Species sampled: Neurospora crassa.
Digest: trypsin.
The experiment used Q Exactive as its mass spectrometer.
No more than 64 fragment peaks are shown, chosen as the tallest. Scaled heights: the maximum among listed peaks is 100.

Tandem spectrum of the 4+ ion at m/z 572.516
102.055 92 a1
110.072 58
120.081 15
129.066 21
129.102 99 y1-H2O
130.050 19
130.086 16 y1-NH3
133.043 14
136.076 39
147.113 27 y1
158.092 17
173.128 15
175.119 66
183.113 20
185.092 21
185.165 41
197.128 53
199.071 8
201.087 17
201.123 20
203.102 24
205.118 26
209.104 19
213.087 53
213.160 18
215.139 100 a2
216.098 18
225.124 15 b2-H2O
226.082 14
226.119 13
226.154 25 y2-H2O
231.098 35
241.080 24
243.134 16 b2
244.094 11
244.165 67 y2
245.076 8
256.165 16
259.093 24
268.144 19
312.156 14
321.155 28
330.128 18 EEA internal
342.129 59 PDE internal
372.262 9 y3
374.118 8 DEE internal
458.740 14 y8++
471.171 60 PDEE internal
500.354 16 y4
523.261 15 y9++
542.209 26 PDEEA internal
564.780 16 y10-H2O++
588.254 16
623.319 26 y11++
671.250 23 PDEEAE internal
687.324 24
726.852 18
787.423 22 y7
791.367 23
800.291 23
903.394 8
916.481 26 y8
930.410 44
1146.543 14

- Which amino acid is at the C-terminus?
  K = lysine.

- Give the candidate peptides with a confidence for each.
  1. EIPDEEAEEVTEEGDDKKPK - 99%